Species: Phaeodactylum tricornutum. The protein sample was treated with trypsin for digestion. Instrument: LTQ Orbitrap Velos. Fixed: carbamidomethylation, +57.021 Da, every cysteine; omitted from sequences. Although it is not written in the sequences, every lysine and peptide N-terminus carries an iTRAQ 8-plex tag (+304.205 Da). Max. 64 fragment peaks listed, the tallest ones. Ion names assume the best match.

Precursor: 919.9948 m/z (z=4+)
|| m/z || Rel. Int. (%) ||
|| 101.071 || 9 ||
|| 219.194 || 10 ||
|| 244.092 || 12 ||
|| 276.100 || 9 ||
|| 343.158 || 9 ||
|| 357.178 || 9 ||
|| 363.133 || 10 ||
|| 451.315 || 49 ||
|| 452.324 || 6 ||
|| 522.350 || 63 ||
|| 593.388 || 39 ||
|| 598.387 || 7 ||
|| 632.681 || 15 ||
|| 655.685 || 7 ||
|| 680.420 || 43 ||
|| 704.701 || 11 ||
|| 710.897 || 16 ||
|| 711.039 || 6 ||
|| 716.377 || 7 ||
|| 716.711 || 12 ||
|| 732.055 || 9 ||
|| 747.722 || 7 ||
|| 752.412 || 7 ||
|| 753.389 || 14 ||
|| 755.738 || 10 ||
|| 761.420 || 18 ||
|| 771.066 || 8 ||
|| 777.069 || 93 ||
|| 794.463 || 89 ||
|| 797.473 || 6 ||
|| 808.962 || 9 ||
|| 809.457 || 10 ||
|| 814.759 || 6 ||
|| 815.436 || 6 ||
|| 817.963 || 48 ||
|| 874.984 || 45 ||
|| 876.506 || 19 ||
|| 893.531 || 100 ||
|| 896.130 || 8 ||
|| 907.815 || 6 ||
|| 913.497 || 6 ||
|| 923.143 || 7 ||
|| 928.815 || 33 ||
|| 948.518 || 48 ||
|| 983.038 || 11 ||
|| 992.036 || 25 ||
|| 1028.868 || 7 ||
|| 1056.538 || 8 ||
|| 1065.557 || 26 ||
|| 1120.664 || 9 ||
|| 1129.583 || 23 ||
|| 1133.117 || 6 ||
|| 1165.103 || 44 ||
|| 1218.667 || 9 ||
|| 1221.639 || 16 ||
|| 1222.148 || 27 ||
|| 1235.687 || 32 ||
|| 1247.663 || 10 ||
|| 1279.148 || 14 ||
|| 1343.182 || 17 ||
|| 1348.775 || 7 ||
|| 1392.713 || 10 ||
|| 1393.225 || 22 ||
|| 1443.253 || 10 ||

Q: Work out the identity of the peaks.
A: 451.315: y1 +K; 522.350: y2 +A; 593.388: y3 +A; 680.420: y4 +S; 794.463: y5 +N; 893.531: y6 +V; 1120.664: y8 +QV; 1235.687: y9 +D; 1348.775: y10 +I; 815.436: y26^4; 710.897: b9^2; 761.420: b10^2 +T; 817.963: b11^2 +I; 874.984: b12^2 +N; 948.518: b13^2 +F; 992.036: b14^2 +S; 1065.557: b15^2 +M(ox); 1129.583: b16^2 +Q; 1165.103: b17^2 +A; 1221.639: b18^2 +I; 1279.148: b19^2 +D; 1343.182: b20^2 +Q; 1392.713: b21^2 +V; 876.506: y6-NH3; 1218.667: y9-NH3; 752.412: b10-H2O^2; 808.962: b11-H2O^2; 809.457: b11-NH3^2; 983.038: b14-H2O^2; 1056.538: b15-H2O^2; 244.092: int. DQ; 276.100: int. M(ox)Q; 343.158: int. DQV; 357.178: int. IDQ; 363.133: int. SM(ox)Q; 101.071: Imm-Q; 1222.148: b18^2 13C; 1393.225: b21^2 13C

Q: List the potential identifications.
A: NLRPIVEFM(ox)TINFSM(ox)QAIDQVVNSAAK
Reliability: firm, 99%